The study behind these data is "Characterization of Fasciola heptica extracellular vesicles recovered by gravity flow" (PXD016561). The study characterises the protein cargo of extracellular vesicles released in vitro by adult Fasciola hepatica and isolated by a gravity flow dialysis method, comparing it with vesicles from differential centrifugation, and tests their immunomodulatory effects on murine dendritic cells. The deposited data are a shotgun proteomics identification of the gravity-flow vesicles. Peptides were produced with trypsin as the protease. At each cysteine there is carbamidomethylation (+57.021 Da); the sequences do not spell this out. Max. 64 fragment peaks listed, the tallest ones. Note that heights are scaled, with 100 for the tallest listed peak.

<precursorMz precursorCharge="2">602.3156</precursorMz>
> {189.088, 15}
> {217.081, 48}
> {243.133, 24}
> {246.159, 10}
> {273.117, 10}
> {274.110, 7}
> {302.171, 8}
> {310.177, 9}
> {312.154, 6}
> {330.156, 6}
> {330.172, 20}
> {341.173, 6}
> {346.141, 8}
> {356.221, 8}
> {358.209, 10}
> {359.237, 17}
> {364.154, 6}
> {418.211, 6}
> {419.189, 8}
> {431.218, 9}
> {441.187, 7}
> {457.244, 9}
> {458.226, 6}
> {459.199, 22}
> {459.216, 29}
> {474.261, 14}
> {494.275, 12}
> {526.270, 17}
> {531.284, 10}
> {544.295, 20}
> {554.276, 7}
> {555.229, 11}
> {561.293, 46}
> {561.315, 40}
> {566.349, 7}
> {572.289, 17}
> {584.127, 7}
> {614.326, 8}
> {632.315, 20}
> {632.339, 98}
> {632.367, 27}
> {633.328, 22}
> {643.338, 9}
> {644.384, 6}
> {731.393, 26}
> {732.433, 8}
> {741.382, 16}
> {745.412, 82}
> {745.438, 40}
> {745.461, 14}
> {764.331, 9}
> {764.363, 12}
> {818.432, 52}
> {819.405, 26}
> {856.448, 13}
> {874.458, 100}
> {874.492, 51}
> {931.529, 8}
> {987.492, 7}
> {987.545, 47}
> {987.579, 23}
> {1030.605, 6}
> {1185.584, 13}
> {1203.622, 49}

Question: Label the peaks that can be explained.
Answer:
mz,ion
189.09,a2
217.08,b2
243.13,internal EI
246.16,y2
302.17,a3
312.15,b3-H2O
330.17,b3
359.24,y3
457.24,y4-NH3
459.22,b4
474.26,y4
494.28,y9++
544.30,a5
554.28,b5-H2O
561.29,y5
572.29,b5
614.33,y6-H2O
632.34,y6
643.34,b6
745.41,y7
856.45,y8-H2O
874.46,y8
987.55,y9
1203.62,precursor

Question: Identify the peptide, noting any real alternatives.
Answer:
- SEIELASDLAR: 0.99

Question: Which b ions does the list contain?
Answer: b2, b3, b4, b5 and b6.

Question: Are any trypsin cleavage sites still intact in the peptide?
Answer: Count: 0.

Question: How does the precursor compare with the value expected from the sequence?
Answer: By calculation the m/z is 602.3144, which means an error of +2.0 ppm.

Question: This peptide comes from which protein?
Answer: Heat-and acid-stable phosphoprotein (D915_002708, A0A4E0RKQ7), residues 113 to 123.